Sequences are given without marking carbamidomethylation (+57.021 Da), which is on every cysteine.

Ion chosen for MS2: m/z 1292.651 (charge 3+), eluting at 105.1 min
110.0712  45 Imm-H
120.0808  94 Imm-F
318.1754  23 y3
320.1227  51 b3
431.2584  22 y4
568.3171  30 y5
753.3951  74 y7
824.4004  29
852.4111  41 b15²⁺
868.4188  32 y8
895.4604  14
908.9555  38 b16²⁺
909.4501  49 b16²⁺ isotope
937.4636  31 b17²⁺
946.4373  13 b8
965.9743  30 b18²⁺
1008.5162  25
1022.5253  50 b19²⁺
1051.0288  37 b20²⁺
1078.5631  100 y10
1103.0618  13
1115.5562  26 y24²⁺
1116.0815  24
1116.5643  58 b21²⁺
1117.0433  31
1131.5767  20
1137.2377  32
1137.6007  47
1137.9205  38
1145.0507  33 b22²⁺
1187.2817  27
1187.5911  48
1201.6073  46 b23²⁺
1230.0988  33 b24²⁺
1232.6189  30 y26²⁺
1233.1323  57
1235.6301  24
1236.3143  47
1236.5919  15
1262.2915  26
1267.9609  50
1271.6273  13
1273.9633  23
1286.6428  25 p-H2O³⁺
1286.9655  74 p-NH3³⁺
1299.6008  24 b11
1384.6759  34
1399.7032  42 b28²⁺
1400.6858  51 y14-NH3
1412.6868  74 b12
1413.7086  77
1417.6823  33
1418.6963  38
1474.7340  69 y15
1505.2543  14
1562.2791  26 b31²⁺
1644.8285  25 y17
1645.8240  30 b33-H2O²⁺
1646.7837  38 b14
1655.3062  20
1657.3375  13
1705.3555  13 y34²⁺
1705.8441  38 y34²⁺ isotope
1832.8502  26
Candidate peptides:
1. GDFFPPERPQQLPHGLGGIGMGLGPGGQPIDANHLNKG (confidence 99%)
Modifications: none
Chemical formula: C172H263N51O50S
Explained intensity: 64%
Bond coverage: 22 of 37
Species: Homo sapiens
Order not fixed by the main ion series: G1-F3, P5-R8, P9-Q11, P13-H14, P25-Q28, P29-I30, A32-N33, N36-G38

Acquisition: The sample is from Homo sapiens. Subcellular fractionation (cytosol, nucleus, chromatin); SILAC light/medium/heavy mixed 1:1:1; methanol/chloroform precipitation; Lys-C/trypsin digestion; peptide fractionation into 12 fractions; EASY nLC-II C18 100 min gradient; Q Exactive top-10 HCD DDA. The sample: material: cultured cells; method: SILAC triplex (light, medium, heavy), Q Exactive HCD DDA; mixed cell types: embryonic stem cells, embryonic stem cell-derived MSC, bone marrow-derived MSC; extract: chromatin-bound protein fraction; fraction: 7. Acquired with HCD fragmentation.